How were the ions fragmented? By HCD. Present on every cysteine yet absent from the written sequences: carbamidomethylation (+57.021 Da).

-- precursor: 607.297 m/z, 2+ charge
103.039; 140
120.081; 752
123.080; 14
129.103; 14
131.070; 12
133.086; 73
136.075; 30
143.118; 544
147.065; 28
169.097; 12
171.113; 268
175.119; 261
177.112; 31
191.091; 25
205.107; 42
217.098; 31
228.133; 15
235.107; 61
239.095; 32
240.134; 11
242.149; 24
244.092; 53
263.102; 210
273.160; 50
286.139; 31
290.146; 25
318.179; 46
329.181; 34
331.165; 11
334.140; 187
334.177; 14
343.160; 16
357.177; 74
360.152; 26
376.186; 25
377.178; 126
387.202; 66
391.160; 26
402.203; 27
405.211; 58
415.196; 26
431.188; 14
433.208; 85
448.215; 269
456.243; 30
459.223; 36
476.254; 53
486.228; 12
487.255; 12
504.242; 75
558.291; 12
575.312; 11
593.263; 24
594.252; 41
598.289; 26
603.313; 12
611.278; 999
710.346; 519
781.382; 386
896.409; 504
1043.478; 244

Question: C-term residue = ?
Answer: Arginine, i.e. R.

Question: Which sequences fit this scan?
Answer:
1) GLFDAVYASDR (prob. 99%)

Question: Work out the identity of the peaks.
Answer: 175.119 (y1), 290.146 (y2), 377.178 (y3), 448.215 (y4), 611.278 (y5), 710.346 (y6), 781.382 (y7), 896.409 (y8), 1043.478 (y9), 171.113 (b2), 318.179 (b3), 433.208 (b4), 504.242 (b5), 603.313 (b6), 360.152 (y3-NH3), 431.188 (y4-NH3), 593.263 (y5-H2O), 594.252 (y5-NH3), 415.196 (b4-H2O), 143.118 (a2), 405.211 (a4), 598.289 (precursor-H2O 2+), 235.107 (int. YA), 263.102 (int. FD), 286.139 (int. DAV), 334.140 (int. FDA), 334.177 (int. AVY), 376.186 (int. LFD), 120.081 (imm F), 136.075 (imm Y)